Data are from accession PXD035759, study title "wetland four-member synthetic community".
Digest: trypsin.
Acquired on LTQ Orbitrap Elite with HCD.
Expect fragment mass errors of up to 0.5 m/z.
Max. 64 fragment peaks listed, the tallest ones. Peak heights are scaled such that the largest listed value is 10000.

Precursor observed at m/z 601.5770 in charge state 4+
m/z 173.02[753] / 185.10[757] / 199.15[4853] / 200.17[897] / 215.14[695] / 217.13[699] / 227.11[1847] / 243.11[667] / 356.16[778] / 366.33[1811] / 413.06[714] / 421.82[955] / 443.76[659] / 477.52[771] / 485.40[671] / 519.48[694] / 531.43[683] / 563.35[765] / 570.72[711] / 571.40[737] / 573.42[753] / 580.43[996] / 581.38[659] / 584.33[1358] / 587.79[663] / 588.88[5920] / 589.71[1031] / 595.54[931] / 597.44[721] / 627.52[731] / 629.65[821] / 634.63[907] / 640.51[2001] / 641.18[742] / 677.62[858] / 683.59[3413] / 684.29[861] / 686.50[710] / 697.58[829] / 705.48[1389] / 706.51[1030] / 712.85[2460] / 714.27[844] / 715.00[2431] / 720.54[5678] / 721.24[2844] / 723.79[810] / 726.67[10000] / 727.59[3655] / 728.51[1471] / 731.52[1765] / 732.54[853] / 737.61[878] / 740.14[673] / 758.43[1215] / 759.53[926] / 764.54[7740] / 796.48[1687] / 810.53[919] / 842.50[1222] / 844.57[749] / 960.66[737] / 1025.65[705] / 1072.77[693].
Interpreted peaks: 705.48 -> y(6), 842.50 -> y(7), 421.82 -> y(7) 2+, 570.72 -> y(10) 2+, 627.52 -> y(11) 2+, 684.29 -> y(12) 2+, 640.51 -> y(17) 3+, 726.67 -> y(19) 3+, 764.54 -> y(20) 3+, 227.11 -> b(2), 356.16 -> b(3), 485.40 -> b(4), 519.48 -> b(9) 2+, 1072.77 -> b(19) 2+, 199.15 -> a(2)
Peptide candidates:
- ILEESLQHSIIVAQHTSEQIK (99%)
Monoisotopic mass: 2402.2805 Da | Precursor mass error: -0.7 ppm | Cleavages seen: 10 of 20 | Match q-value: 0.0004 | From protein: DivIVA family protein (Ccel_3443, B8I1U6)